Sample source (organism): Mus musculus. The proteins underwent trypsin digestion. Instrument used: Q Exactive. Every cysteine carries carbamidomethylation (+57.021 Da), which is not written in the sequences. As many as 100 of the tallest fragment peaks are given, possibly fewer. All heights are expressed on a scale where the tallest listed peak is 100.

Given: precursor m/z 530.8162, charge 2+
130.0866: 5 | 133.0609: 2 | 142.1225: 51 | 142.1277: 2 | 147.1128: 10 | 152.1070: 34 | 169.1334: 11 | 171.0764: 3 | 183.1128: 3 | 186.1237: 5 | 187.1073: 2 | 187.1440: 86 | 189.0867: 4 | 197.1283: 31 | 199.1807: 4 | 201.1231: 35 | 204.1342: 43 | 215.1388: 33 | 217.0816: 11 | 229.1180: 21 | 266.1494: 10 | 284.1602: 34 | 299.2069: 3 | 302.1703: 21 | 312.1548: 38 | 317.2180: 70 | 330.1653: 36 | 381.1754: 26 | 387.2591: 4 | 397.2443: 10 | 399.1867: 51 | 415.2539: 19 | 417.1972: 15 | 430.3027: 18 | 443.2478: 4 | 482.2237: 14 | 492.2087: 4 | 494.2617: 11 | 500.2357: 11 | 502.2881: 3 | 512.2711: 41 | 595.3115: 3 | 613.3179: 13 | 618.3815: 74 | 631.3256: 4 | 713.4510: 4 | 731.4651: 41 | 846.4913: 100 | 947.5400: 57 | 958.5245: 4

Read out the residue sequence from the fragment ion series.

The precursor m/z of 530.8162 at charge 2+ translates to a neutral mass of 1059.618 Da.

y series, read from the C-terminus, starting from water plus a proton (19.018):
y1 147.1128: +128.0950 = K
y2 204.1342: +57.0214 = G
y3 317.2180: +113.0838 = L/I
y4 430.3027: +113.0847 = L/I
y6 618.3815: +188.0788 = maybe G + M, or S + T; order not shown
y7 731.4651: +113.0836 = L/I
y8 846.4913: +115.0262 = D
y9 947.5400: +101.0487 = T
Final y -> MH+: 113.09 = L/I

Reading the b ions from the N-terminus, with a proton (1.007) as the start:
b2 215.1388: +214.1315 = maybe L/I + T; order not shown
b3 330.1653: +115.0265 = D
b4 443.2478: +113.0825 = L/I
b6 631.3256: +188.0778 = maybe G + M, or S + T; order not shown

Together the steps give LTDL[188.0778]LLGK, with each open stretch written as its mass. Leu and Ile weigh the same, so both are written L.

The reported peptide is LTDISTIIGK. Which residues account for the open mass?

188.0778: ST, 188.080 by calculation
Total: 1059.618 Da calculated, 1059.618 Da from the precursor.

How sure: 0.99
Fragment matches: 846.4913 = y8; 187.1440 = a2; 618.3815 = y6; 317.2180 = y3; 947.5400 = y9; 204.1342 = y2; 512.2711 = b5-H2O; 731.4651 = y7; 312.1548 = b3-H2O; 330.1653 = b3; 201.1231 = int(IS); 215.1388 = b2; 197.1283 = b2-H2O; 229.1180 = int(DI); 302.1703 = a3; 415.2539 = a4; 430.3027 = y4; 417.1972 = int(TDIS); 613.3179 = b6-H2O; 217.0816 = int(TD); 147.1128 = y1; 130.0866 = y1-NH3; 186.1237 = y2-H2O; 631.3256 = b6; 443.2478 = b4; 713.4510 = y7-H2O; 189.0867 = int(ST); 171.0764 = int(ST-H2O); 299.2069 = y3-H2O; 183.1128 = int(IS-H2O); 187.1073 = y2-NH3